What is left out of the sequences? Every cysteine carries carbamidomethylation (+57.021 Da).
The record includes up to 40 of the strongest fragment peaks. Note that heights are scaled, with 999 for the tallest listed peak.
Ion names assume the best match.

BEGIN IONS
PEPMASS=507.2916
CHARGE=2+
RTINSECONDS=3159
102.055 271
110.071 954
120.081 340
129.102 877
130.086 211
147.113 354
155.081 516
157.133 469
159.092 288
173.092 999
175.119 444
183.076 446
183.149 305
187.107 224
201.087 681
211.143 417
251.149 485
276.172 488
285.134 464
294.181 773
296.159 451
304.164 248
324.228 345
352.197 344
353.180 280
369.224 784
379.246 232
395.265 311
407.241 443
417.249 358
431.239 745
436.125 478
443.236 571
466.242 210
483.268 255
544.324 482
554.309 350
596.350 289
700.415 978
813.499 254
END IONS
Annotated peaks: {"y1": 147.113, "y2": 294.181, "y3": 431.239, "y4": 544.324, "y6": 700.415, "y7": 813.499, "b2": 201.087, "y1-H2O": 129.102, "y1-NH3": 130.086, "y2-H2O": 276.172, "b2-H2O": 183.076, "b3-H2O": 296.159, "b4-H2O": 353.180, "a1": 102.055, "a2": 173.092, "int(LH)": 251.149, "int(HF)": 285.134, "int(GVLH)": 407.241, "H immonium": 110.071, "F immonium": 120.081}
Leading candidate: EALGVLHFK
Match probability: 0.99
Formula: C48H76N12O12; Intensity explained: 60%; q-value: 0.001; Neutral mass: 1012.569 Da; Order not fixed by the main ion series: E1-A2, G4-V5

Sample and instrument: Protease used: trypsin. Spectra were recorded on Q Exactive HF using HCD fragmentation.